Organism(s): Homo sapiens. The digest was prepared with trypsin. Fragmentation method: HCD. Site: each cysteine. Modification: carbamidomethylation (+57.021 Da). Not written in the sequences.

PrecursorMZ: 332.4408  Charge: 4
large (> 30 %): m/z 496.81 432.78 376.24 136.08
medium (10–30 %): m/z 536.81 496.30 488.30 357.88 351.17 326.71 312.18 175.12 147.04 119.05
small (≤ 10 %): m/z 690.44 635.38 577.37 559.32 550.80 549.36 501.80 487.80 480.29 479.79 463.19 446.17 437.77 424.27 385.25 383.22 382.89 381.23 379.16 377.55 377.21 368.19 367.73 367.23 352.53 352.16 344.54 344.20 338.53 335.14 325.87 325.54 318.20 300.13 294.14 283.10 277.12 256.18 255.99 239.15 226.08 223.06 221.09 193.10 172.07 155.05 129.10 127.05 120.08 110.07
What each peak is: [(175.12, "y1"), (312.18, "y2"), (383.22, "y3"), (496.30, "y4"), (326.71, "y5++"), (376.24, "y6++"), (432.78, "y7++"), (496.81, "y8++"), (221.09, "b2"), (335.14, "b3"), (463.19, "b4"), (635.38, "y5-NH3"), (318.20, "y5-NH3++"), (367.73, "y6-NH3++"), (424.27, "y7-NH3++"), (488.30, "y8-NH3++"), (446.17, "b4-NH3"), (193.10, "a2"), (172.07, "internal GN"), (256.18, "internal VR"), (300.13, "internal GNQ"), (110.07, "immonium H"), (136.08, "immonium Y")]
Matches:
1) YGNQLVRLAHR (0.99)
Modified residues: none | Formula: C58H95N21O15 | Precursor mass error: +1.8 ppm | Explained intensity: 64% | Protein: DNA replication licensing factor MCM7 (MCM7, P33993) | Location: 33-43 | Observed mass: 1325.734 Da